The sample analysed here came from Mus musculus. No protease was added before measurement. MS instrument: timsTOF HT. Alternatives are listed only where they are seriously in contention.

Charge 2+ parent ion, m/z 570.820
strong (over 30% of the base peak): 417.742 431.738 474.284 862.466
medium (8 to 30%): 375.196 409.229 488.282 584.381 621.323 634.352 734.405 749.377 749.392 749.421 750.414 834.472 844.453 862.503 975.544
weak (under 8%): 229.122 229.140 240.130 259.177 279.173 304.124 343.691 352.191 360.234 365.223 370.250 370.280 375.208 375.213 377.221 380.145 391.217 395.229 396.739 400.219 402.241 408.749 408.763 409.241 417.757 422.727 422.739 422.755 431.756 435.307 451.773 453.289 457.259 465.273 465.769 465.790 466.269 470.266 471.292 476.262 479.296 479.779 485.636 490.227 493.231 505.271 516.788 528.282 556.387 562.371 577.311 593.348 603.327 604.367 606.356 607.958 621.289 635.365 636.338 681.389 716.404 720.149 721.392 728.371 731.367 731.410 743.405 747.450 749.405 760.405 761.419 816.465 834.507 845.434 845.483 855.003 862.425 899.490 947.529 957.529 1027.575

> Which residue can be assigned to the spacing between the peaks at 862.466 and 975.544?
The gap equals 113.078 and corresponds to leucine or isoleucine (L/I), which has a residue mass of 113.084.

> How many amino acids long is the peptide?
9 residues.

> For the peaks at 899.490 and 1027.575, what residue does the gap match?
Observed difference: 128.085. Matching residue: lysine (K). Residue mass: 128.095.

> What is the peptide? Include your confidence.
* [Acetyl]-AKKTYDLLF [0.99]

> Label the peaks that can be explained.
279.173,y2
370.250,b3
375.196,b6++
380.145,internal TYD
422.727,b7-H2O++
431.738,b7++
453.289,b4-H2O
471.292,b4
488.282,b8++
493.231,internal TYDL
634.352,b5
721.392,a6
731.367,b6-H2O
749.377,b6
834.472,a7
844.453,b7-H2O
845.434,b7-NH3
862.466,b7
899.490,y7
957.529,b8-H2O
975.544,b8
1027.575,y8

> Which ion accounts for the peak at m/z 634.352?
The peak at m/z 634.352 is the ion b5, which here means the first 5 residues (AKKTY), charge 1+.

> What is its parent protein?
Ras-related protein Rab-10 (Rab10, P61027), residues 2 to 10.

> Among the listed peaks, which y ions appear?
y2, y7 and y8.